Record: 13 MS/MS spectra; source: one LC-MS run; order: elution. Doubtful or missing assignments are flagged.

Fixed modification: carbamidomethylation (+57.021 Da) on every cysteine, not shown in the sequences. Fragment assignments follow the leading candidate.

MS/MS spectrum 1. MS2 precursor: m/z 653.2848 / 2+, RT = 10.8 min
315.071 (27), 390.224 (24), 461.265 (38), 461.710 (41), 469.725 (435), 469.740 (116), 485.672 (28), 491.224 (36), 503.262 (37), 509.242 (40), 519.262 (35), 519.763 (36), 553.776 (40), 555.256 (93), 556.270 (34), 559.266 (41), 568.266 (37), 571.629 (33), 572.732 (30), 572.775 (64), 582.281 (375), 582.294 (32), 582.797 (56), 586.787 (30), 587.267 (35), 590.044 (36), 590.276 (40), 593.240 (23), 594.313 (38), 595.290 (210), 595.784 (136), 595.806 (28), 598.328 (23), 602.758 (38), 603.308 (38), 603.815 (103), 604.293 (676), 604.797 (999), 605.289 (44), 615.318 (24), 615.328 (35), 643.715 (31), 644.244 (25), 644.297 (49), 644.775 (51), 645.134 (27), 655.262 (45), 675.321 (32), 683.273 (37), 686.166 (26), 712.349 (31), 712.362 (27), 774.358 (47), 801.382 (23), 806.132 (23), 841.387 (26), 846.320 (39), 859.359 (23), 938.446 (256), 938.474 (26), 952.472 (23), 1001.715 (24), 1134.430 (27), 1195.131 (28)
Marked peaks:
y8++: 469.725
y9++: 519.262
y9++ M+1: 519.763
y10-H3PO4++: 553.776
y10++: 602.758
prec-H3PO4++: 604.293
prec-H3PO4++ M+1: 604.797
prec-NH3++: 644.775
y6+: 712.349
y7+: 841.387
y8+: 938.446
Leading candidate: TS[+79.9663]VPENHAQSR
Assignment confidence: 0.95

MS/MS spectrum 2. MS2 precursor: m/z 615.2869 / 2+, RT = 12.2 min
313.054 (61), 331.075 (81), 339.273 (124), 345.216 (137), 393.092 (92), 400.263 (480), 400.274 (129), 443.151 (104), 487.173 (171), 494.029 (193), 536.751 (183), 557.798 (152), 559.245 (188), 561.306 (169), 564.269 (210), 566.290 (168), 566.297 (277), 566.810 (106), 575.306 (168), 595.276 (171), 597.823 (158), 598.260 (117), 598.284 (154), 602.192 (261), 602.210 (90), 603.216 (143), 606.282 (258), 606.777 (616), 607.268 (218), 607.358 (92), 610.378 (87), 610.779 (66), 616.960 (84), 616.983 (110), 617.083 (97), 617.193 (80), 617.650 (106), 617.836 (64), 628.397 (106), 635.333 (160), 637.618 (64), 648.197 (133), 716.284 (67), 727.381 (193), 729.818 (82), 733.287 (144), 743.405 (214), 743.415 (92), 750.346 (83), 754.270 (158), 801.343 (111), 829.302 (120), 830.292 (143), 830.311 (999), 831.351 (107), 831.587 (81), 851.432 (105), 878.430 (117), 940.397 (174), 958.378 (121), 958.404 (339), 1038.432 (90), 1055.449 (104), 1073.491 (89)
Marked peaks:
b2-H2O+: 313.054
b2+: 331.075
y3+: 400.263
b3+: 487.173
prec-H3PO4++: 566.297
b4+: 602.192
prec-H2O++: 606.282
prec-NH3++: 606.777
y5-H2O+: 610.378
y6+: 743.405
b6+: 830.311
b7-H2O+: 940.397
b7+: 958.404
b8-NH3+: 1038.432
b8+: 1055.449
Leading candidate: SY[+79.9663]RDLDKPR
Assignment confidence: 0.98

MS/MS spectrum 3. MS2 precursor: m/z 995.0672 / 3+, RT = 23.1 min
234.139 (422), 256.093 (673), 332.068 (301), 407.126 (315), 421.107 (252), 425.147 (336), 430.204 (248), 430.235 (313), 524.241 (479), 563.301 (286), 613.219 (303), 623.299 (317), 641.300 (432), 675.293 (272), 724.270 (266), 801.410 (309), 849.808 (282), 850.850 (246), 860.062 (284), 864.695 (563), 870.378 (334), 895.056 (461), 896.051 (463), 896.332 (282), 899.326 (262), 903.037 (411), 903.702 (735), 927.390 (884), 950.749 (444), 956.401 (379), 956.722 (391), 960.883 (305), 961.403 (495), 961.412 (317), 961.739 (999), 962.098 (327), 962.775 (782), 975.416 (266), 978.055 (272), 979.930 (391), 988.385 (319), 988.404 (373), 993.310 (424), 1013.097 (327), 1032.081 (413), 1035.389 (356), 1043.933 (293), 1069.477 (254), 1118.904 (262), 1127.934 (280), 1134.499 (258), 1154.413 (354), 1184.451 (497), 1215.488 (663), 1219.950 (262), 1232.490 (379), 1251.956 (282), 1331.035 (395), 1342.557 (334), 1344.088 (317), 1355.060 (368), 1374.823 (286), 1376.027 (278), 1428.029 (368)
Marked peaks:
b3+: 425.147
y9++: 524.241
y5+: 563.301
y13++: 675.293
b6-H2O+: 724.270
y7+: 801.410
y23++: 1215.488
Leading candidate: YCTETSGVHGDSPY[+79.9663]GSGTMDTHSLESK
Assignment confidence: 0.45
Could also be: YCTETSGVHGDS[+79.9663]PYGSGTMDTHSLESK - 0.10; other - 0.45
The fragments leave the site open.

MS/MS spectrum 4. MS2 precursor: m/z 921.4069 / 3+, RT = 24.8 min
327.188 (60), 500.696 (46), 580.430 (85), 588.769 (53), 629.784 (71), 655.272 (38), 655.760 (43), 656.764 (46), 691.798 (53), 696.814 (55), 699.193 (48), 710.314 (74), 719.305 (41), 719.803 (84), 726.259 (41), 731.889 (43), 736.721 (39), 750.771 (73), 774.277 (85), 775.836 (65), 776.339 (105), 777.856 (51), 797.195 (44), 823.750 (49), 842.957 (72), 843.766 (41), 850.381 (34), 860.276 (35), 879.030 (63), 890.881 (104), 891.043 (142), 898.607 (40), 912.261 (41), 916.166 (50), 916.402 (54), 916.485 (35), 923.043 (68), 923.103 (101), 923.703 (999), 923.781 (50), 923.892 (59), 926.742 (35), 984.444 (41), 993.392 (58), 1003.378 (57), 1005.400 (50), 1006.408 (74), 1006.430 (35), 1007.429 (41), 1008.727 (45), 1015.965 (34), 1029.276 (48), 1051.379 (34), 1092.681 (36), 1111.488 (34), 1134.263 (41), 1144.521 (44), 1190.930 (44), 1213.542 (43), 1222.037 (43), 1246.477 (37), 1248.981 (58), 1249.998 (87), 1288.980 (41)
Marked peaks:
b10++: 655.272
b12++: 719.305
b13++: 775.836
b13++ M+1: 776.339
b15++: 890.881
y10+: 1111.488
Leading candidate: RVEHNQSY[+79.9663]SQAGITETEWTSGSSK
Assignment confidence: 0.55
Could also be: other - 0.45

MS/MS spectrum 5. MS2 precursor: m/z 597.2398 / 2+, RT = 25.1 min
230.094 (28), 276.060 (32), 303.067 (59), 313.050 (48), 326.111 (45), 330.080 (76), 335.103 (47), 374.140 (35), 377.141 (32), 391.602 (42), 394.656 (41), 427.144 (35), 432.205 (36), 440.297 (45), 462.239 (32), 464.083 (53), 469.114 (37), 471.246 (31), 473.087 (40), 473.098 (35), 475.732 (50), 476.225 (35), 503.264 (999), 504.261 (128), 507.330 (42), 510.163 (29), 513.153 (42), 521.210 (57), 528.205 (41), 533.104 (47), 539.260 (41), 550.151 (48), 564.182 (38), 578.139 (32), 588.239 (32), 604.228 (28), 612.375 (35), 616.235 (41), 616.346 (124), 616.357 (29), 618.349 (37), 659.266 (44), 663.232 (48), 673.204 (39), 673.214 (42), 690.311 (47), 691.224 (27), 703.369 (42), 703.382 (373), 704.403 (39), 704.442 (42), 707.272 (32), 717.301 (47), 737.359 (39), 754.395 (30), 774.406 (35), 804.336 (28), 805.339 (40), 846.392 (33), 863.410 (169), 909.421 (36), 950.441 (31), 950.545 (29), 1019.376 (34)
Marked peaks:
internal-SCS: 335.103
y7++: 432.205
b3-H2O+: 473.087
y8++: 475.732
y4+: 503.264
b4+: 578.139
prec-H2O++: 588.239
y5+: 616.346
b5-H2O+: 673.204
b5+: 691.224
y6+: 703.382
y7-NH3+: 846.392
y7+: 863.410
y8+: 950.441
Leading candidate: Y[+79.9663]SCSLPCVK
Assignment confidence: 0.99

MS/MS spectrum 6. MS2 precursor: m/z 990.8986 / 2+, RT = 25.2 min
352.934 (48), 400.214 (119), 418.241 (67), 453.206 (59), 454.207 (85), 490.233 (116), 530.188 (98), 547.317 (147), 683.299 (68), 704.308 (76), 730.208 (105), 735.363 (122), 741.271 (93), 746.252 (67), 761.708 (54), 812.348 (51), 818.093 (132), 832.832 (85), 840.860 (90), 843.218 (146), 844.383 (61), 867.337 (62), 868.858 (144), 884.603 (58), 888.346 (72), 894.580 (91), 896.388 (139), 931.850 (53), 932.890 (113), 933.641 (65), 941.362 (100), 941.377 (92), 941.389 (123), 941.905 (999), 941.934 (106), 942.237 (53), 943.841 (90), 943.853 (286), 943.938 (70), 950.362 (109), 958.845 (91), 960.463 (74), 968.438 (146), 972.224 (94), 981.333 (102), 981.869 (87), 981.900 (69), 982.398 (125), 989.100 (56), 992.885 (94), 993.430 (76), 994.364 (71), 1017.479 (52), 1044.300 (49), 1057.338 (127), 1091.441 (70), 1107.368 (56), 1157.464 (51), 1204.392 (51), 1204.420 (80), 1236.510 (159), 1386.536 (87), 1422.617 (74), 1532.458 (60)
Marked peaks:
b4-H3PO4+: 400.214
y5+: 547.317
y15-H3PO4++: 840.860
b16-H3PO4++: 868.858
y16-NH3++: 931.850
b9+: 941.362
prec-H3PO4++: 941.905
prec-H2O++: 981.900
prec-NH3++: 982.398
y12+: 1386.536
Leading candidate: TTKS[+79.9663]PSDSGY[+79.9663]SYETIGK
Assignment confidence: 0.25
Could also be: TTKS[+79.9663]PS[+79.9663]DSGYSYETIGK - 0.25; TTKS[+79.9663]PSDS[+79.9663]GYSYETIGK - 0.20; TTKS[+79.9663]PSDSGYSY[+79.9663]ETIGK - 0.10; other - 0.20
The fragments leave the site open.

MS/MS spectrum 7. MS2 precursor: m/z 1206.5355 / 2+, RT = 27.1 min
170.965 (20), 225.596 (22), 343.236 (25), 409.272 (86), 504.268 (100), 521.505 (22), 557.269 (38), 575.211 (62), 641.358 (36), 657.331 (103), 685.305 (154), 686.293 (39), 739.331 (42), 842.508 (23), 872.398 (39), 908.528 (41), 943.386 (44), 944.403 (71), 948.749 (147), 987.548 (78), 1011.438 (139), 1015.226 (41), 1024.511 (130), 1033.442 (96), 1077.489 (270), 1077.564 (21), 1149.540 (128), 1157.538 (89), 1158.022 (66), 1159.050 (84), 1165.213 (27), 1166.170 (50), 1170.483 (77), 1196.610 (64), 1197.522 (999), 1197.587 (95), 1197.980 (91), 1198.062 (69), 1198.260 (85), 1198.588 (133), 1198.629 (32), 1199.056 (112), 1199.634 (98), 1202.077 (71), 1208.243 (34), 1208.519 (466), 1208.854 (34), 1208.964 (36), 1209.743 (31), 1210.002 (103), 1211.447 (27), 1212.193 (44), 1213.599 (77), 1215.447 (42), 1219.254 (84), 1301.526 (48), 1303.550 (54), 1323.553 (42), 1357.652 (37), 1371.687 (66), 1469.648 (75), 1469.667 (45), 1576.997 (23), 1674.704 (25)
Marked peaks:
y6-H3PO4+: 641.358
b6+: 685.305
y6+: 739.331
b8+: 943.386
y9+: 1024.511
y19++: 1077.489
prec-H3PO4++: 1157.538
prec-H2O++: 1197.522
b11+: 1301.526
y13-H3PO4+: 1371.687
y13+: 1469.667
Leading candidate: EEPLSEEEPCTSTAIAS[+79.9663]PEKK
Assignment confidence: 0.90

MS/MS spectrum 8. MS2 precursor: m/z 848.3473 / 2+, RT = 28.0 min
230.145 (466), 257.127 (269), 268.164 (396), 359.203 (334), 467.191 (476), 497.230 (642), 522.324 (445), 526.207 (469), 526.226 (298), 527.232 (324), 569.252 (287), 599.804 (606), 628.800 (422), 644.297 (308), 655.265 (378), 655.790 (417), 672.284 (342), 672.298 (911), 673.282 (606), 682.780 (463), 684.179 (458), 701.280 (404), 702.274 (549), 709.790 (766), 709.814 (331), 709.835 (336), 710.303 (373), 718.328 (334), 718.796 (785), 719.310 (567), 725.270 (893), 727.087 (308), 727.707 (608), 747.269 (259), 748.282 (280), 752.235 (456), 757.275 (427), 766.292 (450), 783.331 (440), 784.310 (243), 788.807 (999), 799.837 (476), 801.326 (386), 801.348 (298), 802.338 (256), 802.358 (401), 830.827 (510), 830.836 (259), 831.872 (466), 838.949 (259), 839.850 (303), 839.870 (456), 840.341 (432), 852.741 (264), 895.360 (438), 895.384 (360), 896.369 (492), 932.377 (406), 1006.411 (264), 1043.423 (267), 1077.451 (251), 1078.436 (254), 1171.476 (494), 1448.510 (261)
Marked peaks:
a5+: 644.297
b5-NH3+: 655.265
b5+: 672.298
y10-H2O++: 709.790
y10++: 718.796
y5+: 748.282
b11-H2O++: 766.292
b6-H2O+: 783.331
b6-NH3+: 784.310
b6+: 801.326
prec-NH3++: 839.850
y6+: 895.360
y6+ M+1: 896.369
y7-H2O+: 1006.411
b8+: 1077.451
y8+: 1171.476
b10+: 1448.510
Leading candidate: MQQHFEFEY[+79.9663]QTK
Assignment confidence: 0.98

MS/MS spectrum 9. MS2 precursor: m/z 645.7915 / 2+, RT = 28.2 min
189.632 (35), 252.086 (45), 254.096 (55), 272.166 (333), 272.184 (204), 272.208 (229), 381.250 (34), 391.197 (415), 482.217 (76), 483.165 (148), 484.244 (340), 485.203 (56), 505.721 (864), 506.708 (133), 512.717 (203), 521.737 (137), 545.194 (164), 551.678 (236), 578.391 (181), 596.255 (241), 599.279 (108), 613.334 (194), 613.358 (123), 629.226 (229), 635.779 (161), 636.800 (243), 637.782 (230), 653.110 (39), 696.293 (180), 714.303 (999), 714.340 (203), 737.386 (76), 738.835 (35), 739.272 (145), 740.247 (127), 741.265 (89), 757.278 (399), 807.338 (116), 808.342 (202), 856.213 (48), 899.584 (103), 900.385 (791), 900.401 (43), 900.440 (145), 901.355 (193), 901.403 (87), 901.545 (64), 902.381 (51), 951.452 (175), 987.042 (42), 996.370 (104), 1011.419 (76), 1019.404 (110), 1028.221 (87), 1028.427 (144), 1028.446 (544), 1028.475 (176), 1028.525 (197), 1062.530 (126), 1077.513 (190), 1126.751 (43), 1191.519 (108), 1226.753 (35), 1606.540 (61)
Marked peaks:
b3+: 391.197
y4+: 484.244
y8-H2O++: 505.721
internal-QWDD: 545.194
y9++: 596.255
y5+: 599.279
y6-H2O+: 696.293
y6+: 714.303
b6+: 807.338
y7+: 900.385
y8-NH3+: 1011.419
b8+: 1019.404
y8+: 1028.446
y9+: 1191.519
Leading candidate: VYQWDDPDPR
Assignment confidence: 0.99

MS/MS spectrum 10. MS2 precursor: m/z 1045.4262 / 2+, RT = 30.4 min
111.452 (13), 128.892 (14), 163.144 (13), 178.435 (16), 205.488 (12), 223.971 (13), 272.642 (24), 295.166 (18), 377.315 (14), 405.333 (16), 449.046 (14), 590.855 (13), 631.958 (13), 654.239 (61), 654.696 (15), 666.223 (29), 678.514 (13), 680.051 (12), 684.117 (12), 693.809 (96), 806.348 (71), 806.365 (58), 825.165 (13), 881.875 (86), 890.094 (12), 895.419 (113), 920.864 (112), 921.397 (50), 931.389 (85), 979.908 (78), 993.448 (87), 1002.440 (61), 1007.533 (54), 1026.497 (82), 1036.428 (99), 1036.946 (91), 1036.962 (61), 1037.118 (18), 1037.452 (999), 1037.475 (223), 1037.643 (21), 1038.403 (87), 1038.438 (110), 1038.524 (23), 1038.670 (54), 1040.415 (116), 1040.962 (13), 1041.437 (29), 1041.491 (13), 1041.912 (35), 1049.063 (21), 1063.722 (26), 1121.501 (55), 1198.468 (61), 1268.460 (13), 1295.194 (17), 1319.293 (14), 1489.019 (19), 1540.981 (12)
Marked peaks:
b8+: 993.448
prec-H2O++: 1036.428
y8+: 1040.415
b10+: 1121.501
y10+: 1198.468
Leading candidate: FYTDVEHTGATSEFY[+79.9663]DK
Assignment confidence: 0.55
Could also be: FYTDVEHTGATS[+79.9663]EFYDK - 0.25; FYTDVEHTGAT[+79.9663]SEFYDK - 0.05
The fragments leave the site open.

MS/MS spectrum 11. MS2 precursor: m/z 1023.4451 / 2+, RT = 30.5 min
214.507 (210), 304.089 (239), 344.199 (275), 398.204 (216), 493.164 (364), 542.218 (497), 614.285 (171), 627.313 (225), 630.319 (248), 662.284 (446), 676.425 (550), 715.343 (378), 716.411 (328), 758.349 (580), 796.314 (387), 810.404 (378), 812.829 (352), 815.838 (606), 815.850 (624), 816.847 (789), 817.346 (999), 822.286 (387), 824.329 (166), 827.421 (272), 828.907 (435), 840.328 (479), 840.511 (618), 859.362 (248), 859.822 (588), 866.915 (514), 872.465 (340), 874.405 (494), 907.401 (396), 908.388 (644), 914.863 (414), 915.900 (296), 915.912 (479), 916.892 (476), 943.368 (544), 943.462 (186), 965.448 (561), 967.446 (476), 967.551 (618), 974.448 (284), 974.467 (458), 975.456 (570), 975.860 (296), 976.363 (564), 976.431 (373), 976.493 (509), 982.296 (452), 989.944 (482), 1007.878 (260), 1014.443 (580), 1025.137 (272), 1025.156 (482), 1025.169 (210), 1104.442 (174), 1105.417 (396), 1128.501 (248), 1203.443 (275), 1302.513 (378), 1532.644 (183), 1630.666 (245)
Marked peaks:
b4-H2O+: 398.204
y6-H3PO4+: 614.285
b6+: 627.313
b8-NH3+: 810.404
y14++: 815.838
b8+: 827.421
y7+: 840.328
y16-H3PO4++: 866.915
y16-NH3++: 907.401
y16++: 915.900
prec-H3PO4++: 974.448
prec-H2O++: 1014.443
y9+: 1104.442
y14+: 1630.666
Leading candidate: SQSLPNSLDYTQTS[+79.9663]DPGR
Assignment confidence: 0.65
Could also be: SQSLPNSLDYTQT[+79.9663]SDPGR - 0.10; SQSLPNSLDY[+79.9663]TQTSDPGR - 0.10
The fragments leave the site open.

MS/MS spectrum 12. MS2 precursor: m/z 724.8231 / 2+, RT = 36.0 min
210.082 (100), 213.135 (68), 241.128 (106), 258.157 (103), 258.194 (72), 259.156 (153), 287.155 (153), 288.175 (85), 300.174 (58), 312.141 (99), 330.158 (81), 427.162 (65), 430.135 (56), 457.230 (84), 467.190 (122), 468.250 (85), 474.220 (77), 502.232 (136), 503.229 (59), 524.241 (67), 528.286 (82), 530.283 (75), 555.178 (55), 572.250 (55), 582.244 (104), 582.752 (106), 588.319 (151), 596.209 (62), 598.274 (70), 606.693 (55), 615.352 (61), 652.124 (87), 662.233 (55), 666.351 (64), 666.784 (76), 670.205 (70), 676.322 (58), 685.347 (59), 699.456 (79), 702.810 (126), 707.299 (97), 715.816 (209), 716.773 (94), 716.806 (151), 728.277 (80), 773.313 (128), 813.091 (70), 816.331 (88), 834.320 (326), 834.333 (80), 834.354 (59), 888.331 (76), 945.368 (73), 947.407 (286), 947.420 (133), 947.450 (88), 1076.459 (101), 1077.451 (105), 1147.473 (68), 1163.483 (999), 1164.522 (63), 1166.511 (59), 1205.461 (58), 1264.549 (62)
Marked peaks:
a2+: 258.157
internal-SY[+79.9663]V: 430.135
b4+: 502.232
y9++: 582.244
prec-H2O++: 715.816
y6-H2O+: 816.331
y6+: 834.333
b7+: 945.368
y7+: 947.407
y8+: 1076.459
y9+: 1163.483
Leading candidate: WVSELSY[+79.9663]VEEK
Assignment confidence: 0.99

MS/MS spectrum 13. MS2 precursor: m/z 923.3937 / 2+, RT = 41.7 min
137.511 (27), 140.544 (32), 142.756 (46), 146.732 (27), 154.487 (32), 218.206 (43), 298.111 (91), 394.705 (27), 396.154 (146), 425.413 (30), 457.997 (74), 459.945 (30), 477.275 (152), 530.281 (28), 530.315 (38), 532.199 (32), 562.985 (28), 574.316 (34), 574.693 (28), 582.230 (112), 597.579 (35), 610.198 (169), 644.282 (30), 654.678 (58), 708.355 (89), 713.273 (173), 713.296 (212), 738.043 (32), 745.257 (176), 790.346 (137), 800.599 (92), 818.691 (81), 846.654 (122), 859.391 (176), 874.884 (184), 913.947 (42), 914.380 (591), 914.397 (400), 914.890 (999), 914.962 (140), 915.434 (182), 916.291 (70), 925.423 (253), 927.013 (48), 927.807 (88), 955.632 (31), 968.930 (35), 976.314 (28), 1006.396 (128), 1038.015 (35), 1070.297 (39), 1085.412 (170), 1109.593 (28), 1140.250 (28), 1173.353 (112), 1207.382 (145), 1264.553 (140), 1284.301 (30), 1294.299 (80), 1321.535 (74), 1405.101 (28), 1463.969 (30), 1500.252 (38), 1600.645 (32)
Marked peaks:
b3+: 396.154
b4+: 582.230
b5+: 713.273
y12++: 790.346
prec-H2O++: 914.380
prec-NH3++: 914.890
y10+: 1264.553
Leading candidate: EHEWMY[+79.9663]TEALESLK
Assignment confidence: 0.65
Could also be: EHEWMYTEALES[+79.9663]LK - 0.20; other - 0.15
The fragments leave the site open.

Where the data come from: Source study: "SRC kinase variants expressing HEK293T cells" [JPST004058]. The sample comes from Homo sapiens. Recorded for this sample: strain: HEK293T; material: cell lysate; extract: TiO2 phosphopeptide enrichment. Digestion enzyme: trypsin.